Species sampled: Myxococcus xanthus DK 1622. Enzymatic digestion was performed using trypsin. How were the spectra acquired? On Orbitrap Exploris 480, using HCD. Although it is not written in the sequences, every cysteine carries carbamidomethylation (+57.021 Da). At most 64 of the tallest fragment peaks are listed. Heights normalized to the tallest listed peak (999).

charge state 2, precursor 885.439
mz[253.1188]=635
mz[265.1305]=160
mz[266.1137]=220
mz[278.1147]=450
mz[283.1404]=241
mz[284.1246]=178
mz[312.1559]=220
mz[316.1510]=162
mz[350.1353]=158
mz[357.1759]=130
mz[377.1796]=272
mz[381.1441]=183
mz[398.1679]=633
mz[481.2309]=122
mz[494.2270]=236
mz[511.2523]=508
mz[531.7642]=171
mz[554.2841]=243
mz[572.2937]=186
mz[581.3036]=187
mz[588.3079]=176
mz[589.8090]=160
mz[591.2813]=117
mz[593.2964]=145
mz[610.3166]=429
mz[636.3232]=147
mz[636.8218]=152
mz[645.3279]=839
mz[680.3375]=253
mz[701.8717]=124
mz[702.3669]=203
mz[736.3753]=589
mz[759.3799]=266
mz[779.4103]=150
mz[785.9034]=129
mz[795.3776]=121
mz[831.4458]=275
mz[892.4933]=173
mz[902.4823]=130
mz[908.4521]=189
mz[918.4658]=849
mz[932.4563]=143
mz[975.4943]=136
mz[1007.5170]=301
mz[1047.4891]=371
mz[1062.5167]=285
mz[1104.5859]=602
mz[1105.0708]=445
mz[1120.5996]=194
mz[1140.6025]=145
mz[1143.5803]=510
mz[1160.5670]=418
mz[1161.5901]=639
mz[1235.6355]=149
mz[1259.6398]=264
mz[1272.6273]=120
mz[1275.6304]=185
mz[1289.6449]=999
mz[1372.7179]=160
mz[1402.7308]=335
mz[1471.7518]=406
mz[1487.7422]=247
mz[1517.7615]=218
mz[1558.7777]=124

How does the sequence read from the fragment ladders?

Taking the precursor at m/z 885.439 with its charge of 2+, we get a neutral mass of 1768.863 Da.

y ladder (C-terminus first), start = water + proton (19.018):
y2 253.1188: +234.1010 = possibly A + Y, or F + S, or H + P
y4 481.2309: +228.1121 = possibly D + L/I, or E + V, or M + P
y 795.3776: +314.1467 = possibly Q + W
y 932.4563: +137.0787 = H
y 1047.4891: +115.0328 = D
y 1160.5670: +113.0779 = L/I
y 1259.6398: +99.0728 = V
y 1372.7179: +113.0781 = L/I
y 1487.7422: +115.0243 = D
y 1558.7777: +71.0355 = A
Spacing between the final y ion and MH+: 211.09 = possibly N + P

b series from the N-terminal end, starting value H+ (1.007):
b 283.1404: +282.1331 = a gap that this step does not resolve
b 398.1679: +115.0275 = D
b 511.2523: +113.0844 = L/I
b 610.3166: +99.0643 = V
b 975.4943: +365.1777 = a gap that this step does not resolve
b 1062.5167: +87.0224 = S
b 1161.5901: +99.0734 = V
b 1289.6449: +128.0548 = Q
b 1402.7308: +113.0859 = L/I
b 1517.7615: +115.0307 = D
From the final b ion to the whole peptide (MH+ minus water): 234.10 = possibly A + Y, or F + S, or H + P

From these steps alone: [gap 211.09]ADLVLDHSVQLD[gap 234.1010]. Leu and Ile weigh the same, so both are written L.

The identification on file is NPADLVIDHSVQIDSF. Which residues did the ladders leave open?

- NP: calculated 211.096, observed 211.09
- SF: calculated 234.100, observed 234.1010
The whole peptide comes to 1768.863 Da, against 1768.863 measured.

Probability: 99%
Fragment ions:
253.1188,y2
265.1305,b3-H2O
266.1137,b3-NH3
283.1404,b3
284.1246,PAD internal
316.1510,IDS internal
350.1353,y3-H2O
357.1759,QID internal
381.1441,b4-NH3
398.1679,b4
481.2309,y4
494.2270,b5-NH3
511.2523,b5
531.7642,b10²⁺
572.2937,b11-H2O²⁺
581.3036,b11²⁺
591.2813,y5-H2O
593.2964,b6-NH3
610.3166,b6
636.3232,b12-H2O²⁺
636.8218,b12-NH3²⁺
645.3279,b12²⁺
701.8717,b13²⁺
702.3669,b13²⁺ 13C
759.3799,b14²⁺
795.3776,y7
932.4563,y8
975.4943,b9
1047.4891,y9
1062.5167,b10
1143.5803,b11-H2O
1160.5670,y10
1161.5901,b11
1259.6398,y11
1272.6273,b12-NH3
1289.6449,b12
1372.7179,y12
1402.7308,b13
1487.7422,y13
1517.7615,b14
1558.7777,y14